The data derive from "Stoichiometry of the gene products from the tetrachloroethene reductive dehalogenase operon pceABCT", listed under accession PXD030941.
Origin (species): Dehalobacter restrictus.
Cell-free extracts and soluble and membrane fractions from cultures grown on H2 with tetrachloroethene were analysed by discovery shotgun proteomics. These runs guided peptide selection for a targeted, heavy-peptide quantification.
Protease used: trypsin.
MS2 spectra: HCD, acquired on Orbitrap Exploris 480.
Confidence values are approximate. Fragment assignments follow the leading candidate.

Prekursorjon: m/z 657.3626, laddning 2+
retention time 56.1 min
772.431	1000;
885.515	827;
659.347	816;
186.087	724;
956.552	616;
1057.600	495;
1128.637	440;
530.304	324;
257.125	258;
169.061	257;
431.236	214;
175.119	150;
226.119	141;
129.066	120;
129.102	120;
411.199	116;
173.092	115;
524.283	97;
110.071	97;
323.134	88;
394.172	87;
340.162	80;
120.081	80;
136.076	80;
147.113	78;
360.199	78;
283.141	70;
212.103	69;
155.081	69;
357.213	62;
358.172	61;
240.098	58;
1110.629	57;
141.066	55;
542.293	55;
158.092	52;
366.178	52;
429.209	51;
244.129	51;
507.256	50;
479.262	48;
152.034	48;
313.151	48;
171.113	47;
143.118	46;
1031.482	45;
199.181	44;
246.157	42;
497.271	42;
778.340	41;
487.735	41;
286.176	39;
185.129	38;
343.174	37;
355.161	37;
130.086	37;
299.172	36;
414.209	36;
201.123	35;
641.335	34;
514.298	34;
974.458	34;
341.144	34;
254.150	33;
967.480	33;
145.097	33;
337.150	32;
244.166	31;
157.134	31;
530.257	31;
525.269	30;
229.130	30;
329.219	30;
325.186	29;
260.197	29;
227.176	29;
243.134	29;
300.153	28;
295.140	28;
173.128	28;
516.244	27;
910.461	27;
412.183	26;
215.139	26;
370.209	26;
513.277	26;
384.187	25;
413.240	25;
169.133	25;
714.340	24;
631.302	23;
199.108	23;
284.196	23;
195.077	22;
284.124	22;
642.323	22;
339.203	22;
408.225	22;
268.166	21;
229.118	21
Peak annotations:
mz,ion
772.431,y7
885.515,y8
659.347,y6
186.087,b2
956.552,y9
1057.600,y10
1128.637,y11
530.304,y5
257.125,b3
169.061,b2-NH3
431.236,y4
175.119,y1
226.119,internal ATA-H2O
411.199,b5-H2O
173.092,internal AT
524.283,b6-H2O
340.162,b4-H2O
360.199,y3
155.081,internal AT-H2O
357.213,internal ATAL
358.172,b4
240.098,b3-NH3
1110.629,y11-H2O
542.293,b6
158.092,a2
429.209,b5
244.129,internal ATA
171.113,internal VA
143.118,internal VA-CO
199.181,internal LI-CO
246.157,y2
286.176,internal TAL
185.129,internal AL
343.174,y3-NH3
414.209,y4-NH3
201.123,internal EV-CO
641.335,y6-H2O
514.298,a6
341.144,b4-NH3
145.097,internal AT-CO
157.134,internal AL-CO
525.269,b6-NH3
229.130,a3
227.176,internal LI
243.134,internal IE
300.153,internal EVA
412.183,b5-NH3
215.139,internal IE-CO
513.277,y5-NH3
413.240,internal IEVA
642.323,y6-NH3
268.166,internal TAL-H2O
229.118,internal EV
Sequence: GQATALIEVANAR
Est. probability: 99%
Alternative assignments: -
Theoretical neutral mass: 1312.7099 Da | Precursor error: +0.6 ppm | Explained intensity: 79% | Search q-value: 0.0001 | Protein: IMP dehydrogenase (GQ588_07960, A0A857DIY5) | Residues: 330-342 | Protein's organism: Dehalobacter restrictus | Observed mass: 1312.711 Da